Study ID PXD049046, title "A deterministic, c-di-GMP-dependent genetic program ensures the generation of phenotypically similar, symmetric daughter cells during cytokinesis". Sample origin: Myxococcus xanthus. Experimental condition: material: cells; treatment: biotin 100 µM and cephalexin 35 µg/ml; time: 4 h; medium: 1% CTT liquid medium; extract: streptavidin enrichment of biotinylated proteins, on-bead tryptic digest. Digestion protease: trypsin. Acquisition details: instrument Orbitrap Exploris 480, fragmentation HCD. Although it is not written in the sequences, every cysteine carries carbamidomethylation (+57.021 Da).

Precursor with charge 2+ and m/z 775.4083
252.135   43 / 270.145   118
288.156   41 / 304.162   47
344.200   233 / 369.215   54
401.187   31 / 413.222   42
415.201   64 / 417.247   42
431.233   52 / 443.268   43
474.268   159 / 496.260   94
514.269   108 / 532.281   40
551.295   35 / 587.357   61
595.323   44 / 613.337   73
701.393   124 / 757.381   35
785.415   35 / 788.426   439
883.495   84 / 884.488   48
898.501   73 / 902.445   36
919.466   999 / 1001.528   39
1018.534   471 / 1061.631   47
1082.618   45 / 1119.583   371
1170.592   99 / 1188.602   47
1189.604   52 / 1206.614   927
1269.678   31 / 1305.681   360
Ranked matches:
  MLVSTVMSNIGLER 99%
Chemical formula: C65H116N18O21S2
Theoretical neutral mass: 1548.8004 Da
Error: +1.1 ppm
Cleavages seen: 11 of 13
Protein: Phosphoglucosamine mutase (glmM, Q1D498)
Protein positions: 290-303
Species: Myxococcus xanthus
Residues whose order the peaks leave open: M1-L2, E13-R14
Assigned peaks:
y8: 919.466
y11: 1206.614
y9: 1018.534
y7: 788.426
y10: 1119.583
y12: 1305.681
b3: 344.200
y4: 474.268
y6: 701.393
internal VST-H2O: 270.145
b5-H2O: 514.269
b6-H2O: 613.337
y5: 587.357
b4: 431.233
y11-H2O+i: 1189.604
y11-H2O: 1188.602
y2: 304.162
b4-H2O: 413.222
y3: 417.247
internal VST: 288.156
b5: 532.281
y8-NH3: 902.445
y10-H2O^2: 551.295